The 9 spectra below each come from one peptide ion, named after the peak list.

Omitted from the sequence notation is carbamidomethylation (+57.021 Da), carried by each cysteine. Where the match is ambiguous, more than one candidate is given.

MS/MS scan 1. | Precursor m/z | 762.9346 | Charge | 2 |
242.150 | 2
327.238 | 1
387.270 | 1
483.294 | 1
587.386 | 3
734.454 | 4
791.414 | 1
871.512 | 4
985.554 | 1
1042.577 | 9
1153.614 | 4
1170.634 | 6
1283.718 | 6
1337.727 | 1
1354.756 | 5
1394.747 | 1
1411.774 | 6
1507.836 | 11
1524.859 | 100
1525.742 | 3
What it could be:
* LGALQGNHFTVVLR | 99%
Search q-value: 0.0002; Neutral mass: 1523.855 Da; Order not shown by the fragments: T10-V11, V12-R14
Peak labels:
1524.86 parent
1042.58 y(9)
1170.63 y(10)
1283.72 y(11)
1411.77 y(13)
1354.76 y(12)
734.45 y(6)
871.51 y(7)
1153.61 y(10)-NH3
587.39 y(5)
242.15 b(3)
387.27 y(3)
985.55 y(8)
483.29 b(5)
791.41 b(8)
1394.75 y(13)-NH3
1337.73 y(12)-NH3

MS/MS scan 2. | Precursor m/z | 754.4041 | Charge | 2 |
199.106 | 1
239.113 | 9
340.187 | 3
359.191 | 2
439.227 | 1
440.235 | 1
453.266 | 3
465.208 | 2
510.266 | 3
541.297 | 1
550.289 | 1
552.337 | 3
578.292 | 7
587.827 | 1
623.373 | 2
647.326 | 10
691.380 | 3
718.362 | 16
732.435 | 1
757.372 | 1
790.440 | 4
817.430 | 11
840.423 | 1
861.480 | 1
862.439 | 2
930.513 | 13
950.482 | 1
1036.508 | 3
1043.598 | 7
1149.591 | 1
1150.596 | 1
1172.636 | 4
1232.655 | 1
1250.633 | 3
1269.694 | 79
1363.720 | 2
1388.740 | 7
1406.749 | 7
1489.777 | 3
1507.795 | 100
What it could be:
* THPELLVAHAYTR | 99%
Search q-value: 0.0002; Neutral mass: 1506.794 Da; Order not shown by the fragments: Y11-R13
Peak labels:
1507.80 parent
1269.69 y(11)
718.36 y(6)
930.51 y(8)
817.43 y(7)
647.33 y(5)
239.11 b(2)
1043.60 y(9)
578.29 b(5)
1388.74 y(12)-H2O
1406.75 y(12)
1172.64 y(10)
790.44 b(7)
510.27 y(4)
691.38 b(6)
552.34 int PELLV
453.27 int PELL
340.19 int PEL
465.21 b(4)
623.37 int PELLVA
439.23 y(3)
861.48 b(8)

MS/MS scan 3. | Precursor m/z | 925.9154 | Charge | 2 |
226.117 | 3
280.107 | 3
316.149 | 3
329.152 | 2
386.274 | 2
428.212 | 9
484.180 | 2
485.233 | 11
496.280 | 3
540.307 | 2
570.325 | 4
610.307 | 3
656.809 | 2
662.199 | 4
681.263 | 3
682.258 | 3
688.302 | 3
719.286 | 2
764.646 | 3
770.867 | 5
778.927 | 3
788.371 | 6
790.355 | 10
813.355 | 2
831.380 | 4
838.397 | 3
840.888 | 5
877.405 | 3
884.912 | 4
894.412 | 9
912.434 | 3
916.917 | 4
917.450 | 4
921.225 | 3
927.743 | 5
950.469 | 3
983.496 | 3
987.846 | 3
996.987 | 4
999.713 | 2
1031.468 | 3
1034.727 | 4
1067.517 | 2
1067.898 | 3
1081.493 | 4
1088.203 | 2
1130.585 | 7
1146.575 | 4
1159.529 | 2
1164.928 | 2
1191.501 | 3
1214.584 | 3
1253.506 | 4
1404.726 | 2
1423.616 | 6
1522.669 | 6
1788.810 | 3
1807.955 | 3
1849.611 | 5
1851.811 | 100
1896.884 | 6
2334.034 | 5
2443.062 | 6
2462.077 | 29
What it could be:
* DGVGVGISCM(+15.99)AQDCPLR | 90%
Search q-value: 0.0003; Neutral mass: 1849.816 Da; Order not shown by the fragments: D1-V3, S8-A11, D13-R17
Peak labels:
485.23 b(6)
790.36 y(14)^2+
428.21 b(5)
1522.67 y(13)
1423.62 y(12)
788.37 y(6)
831.38 y(15)-NH3^2+
916.92 parent-H2O^2+
1253.51 y(10)
1191.50 b(12)
329.15 b(4)

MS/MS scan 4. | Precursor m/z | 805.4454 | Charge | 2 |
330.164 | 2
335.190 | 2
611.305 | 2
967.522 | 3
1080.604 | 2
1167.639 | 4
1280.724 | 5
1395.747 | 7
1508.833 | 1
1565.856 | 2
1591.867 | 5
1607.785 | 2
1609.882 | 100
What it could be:
* TIDIQSKYWKSIK | 90%
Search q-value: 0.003; Neutral mass: 1608.876 Da; Order not shown by the fragments: Q5-K13
Peak labels:
1609.88 parent
1395.75 y(11)
1280.72 y(10)
1167.64 y(9)
330.16 b(3)
1508.83 y(12)

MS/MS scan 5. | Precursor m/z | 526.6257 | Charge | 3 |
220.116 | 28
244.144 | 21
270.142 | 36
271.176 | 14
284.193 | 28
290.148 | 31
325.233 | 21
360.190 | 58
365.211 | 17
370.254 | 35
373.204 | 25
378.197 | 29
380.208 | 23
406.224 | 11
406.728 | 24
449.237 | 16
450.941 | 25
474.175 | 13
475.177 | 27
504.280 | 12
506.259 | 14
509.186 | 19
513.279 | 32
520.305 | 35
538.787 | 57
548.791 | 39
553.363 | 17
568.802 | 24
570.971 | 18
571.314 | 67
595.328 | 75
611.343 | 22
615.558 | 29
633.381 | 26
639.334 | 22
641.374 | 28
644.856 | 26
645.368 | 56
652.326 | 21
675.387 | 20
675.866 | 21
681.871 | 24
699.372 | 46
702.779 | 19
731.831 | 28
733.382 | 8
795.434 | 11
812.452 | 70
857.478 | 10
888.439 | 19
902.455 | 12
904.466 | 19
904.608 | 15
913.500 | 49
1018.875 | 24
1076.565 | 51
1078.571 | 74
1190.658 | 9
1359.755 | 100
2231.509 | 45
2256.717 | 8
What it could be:
* AFAVIYTLQMHKR | 99%
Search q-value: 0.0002; Neutral mass: 1576.855 Da; Order not shown by the fragments: A1-F2, M10-R13
Peak labels:
1359.76 y(11)
595.33 y(9)^2+
812.45 y(6)
571.31 y(4)
538.79 y(8)^2+
1076.57 y(8)
913.50 y(7)
699.37 y(5)
290.15 b(3)
644.86 y(10)^2+
406.73 y(6)^2+
506.26 int YTLQ
795.43 y(6)-NH3

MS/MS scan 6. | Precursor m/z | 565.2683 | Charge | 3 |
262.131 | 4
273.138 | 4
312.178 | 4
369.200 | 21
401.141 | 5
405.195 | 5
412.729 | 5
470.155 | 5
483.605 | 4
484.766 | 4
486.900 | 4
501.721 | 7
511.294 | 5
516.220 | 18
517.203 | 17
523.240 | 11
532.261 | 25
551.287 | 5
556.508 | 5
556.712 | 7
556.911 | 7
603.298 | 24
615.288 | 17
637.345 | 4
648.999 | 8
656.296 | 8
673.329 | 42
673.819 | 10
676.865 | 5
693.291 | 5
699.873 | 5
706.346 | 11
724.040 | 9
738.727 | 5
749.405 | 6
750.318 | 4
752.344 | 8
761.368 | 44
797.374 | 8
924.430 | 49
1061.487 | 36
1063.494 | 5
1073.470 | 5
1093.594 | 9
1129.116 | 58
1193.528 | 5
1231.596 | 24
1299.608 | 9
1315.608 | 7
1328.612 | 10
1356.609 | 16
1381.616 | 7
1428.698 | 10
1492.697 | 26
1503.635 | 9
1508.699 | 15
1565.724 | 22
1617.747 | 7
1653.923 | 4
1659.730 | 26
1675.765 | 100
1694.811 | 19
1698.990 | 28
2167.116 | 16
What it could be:
* QGYNAVHYSAAYGHR | 99%
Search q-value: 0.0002; Neutral mass: 1692.783 Da; Order not shown by the fragments: A5-V6, S9-A10, H14-R15
Peak labels:
924.43 y(8)
761.37 y(7)
673.33 y(12)^2+
1061.49 y(9)
532.26 y(4)
1231.60 y(11)
603.30 y(5)
1565.72 y(14)
369.20 y(3)
516.22 b(5)-H2O
615.29 b(6)-H2O
517.20 b(5)-NH3
1508.70 y(13)
1328.61 y(12)-NH3
752.34 b(7)-H2O
501.72 b(9)-H2O^2+
1073.47 b(10)-H2O
312.18 y(2)

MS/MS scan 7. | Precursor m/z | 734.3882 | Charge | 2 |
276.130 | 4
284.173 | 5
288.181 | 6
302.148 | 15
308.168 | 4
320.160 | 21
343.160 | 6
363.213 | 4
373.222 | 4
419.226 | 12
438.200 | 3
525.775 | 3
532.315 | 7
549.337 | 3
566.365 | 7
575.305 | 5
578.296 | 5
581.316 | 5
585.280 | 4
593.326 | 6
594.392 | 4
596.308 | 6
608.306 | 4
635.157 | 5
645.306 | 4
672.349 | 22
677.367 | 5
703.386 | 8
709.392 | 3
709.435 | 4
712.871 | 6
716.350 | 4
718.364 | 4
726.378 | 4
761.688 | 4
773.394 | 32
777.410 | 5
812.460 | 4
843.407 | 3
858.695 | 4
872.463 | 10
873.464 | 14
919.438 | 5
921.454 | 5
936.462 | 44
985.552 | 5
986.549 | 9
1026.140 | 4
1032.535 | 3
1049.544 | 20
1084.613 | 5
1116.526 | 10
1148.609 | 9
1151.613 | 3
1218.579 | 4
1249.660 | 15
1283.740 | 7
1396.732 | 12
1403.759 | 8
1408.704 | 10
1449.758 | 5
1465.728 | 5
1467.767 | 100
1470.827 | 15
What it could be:
* AFTVIYTLQM(+15.99)HK | 99%
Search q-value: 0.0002; Neutral mass: 1466.762 Da; Order not shown by the fragments: L8-M10, H11-K12
Peak labels:
1467.77 parent
936.46 y(7)
773.39 y(6)
672.35 y(5)
320.16 b(3)
1049.54 y(8)
302.15 b(3)-H2O
1249.66 y(10)
419.23 b(4)
1396.73 y(11)
872.46 y(7)-CH4SO
1148.61 y(9)
532.32 b(5)
919.44 y(7)-NH3
284.17 y(2)
985.55 y(8)-CH4SO
1084.61 y(9)-CH4SO
677.37 b(6)-H2O
1032.54 y(8)-NH3

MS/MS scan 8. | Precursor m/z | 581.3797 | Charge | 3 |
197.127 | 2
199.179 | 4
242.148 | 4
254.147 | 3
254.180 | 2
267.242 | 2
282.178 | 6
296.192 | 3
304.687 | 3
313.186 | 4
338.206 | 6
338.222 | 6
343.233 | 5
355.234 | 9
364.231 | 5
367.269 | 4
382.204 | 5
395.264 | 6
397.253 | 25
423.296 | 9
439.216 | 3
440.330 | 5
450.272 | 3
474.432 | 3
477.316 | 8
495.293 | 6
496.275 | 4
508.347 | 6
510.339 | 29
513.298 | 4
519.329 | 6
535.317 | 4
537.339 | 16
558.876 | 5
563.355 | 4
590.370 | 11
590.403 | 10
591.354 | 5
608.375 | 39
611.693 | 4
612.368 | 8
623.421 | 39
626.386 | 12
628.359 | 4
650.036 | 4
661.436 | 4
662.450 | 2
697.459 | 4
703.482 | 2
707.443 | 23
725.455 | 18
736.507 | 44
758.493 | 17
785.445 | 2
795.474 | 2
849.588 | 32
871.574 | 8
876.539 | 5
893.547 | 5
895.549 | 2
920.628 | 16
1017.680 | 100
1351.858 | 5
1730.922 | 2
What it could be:
* QLLISAVPAILILHLK | 99%
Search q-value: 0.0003; Neutral mass: 1741.117 Da; Order not shown by the fragments: Q1-L2, I4-A6, H14-K16
Peak labels:
1017.68 y(9)
736.51 y(6)
608.38 b(6)-H2O
623.42 y(5)
849.59 y(7)
510.34 y(4)
397.25 y(3)
707.44 b(7)-H2O
725.46 b(7)
920.63 y(8)
537.34 b(5)-H2O
626.39 b(6)
355.23 b(3)
477.32 int LILH
338.21 b(3)-NH3
282.18 int PAI
508.35 int PAILI
395.26 int PAIL
893.55 b(9)
558.88 y(10)^2+
364.23 int ILH
242.15 b(2)
697.46 a(7)
197.13 int VP

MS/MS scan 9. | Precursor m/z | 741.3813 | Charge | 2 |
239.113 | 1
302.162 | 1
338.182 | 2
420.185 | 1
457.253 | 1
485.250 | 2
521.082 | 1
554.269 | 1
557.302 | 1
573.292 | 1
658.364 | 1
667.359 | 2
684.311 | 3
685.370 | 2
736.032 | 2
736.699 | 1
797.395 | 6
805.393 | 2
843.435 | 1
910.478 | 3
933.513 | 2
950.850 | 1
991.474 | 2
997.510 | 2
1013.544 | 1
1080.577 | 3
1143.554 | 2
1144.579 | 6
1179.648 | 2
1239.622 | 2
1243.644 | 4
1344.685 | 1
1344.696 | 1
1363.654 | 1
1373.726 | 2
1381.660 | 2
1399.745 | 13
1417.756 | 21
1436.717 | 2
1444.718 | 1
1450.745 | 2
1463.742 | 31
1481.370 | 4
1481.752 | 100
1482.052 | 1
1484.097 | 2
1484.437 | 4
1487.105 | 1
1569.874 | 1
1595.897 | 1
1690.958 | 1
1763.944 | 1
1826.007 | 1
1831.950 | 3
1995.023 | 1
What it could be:
* HTVFSIITNFM(+15.99)R | 90%
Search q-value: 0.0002; Neutral mass: 1480.748 Da; Order not shown by the fragments: T8-N9, F10-R12
Peak labels:
1481.75 parent
797.40 y(6)
1144.58 y(9)
1243.64 y(10)
684.31 y(5)
910.48 y(7)
1080.58 y(9)-CH4SO
997.51 y(8)
685.37 b(6)
1179.65 y(10)-CH4SO
933.51 y(8)-CH4SO
667.36 b(6)-H2O
485.25 b(4)
338.18 b(3)
554.27 b(5)-H2O
1344.70 y(11)
239.11 b(2)
457.25 a(4)
1013.54 b(9)

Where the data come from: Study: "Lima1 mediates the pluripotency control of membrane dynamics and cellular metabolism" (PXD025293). Sampled organism(s): Mus musculus. The enzyme used for digestion was trypsin. Acquired on timsTOF Pro. Multiply charged fragments may be listed at their singly charged m/z, since the data were charge-deconvoluted.